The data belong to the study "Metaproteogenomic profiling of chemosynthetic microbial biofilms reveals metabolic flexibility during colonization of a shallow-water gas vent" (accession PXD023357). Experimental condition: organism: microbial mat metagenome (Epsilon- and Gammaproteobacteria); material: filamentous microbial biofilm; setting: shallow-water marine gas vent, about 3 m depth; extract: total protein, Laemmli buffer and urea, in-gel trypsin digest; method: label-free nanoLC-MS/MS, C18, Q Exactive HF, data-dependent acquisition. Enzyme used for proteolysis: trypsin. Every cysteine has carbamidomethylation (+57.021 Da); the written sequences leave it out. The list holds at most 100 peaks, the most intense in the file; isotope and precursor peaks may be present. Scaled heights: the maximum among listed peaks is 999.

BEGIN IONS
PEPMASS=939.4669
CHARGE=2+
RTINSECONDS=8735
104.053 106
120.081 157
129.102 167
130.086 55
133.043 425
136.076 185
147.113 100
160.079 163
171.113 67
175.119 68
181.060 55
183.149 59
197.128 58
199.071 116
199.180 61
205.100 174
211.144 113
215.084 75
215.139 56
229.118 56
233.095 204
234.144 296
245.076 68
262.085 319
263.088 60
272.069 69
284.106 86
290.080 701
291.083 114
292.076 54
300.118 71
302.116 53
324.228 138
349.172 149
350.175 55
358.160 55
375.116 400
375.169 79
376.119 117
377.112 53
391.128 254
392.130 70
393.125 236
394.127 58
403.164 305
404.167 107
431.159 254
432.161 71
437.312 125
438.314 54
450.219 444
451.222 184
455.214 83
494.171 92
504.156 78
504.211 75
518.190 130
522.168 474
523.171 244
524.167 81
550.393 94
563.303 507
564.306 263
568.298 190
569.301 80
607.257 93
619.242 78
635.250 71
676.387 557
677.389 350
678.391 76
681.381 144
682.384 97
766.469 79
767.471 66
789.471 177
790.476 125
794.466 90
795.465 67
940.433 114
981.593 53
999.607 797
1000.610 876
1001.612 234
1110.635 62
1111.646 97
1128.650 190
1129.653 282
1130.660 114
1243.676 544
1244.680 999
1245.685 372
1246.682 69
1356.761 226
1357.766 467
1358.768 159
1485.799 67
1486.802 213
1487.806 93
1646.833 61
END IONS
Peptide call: not identified
Neutral mass: 1876.919 Da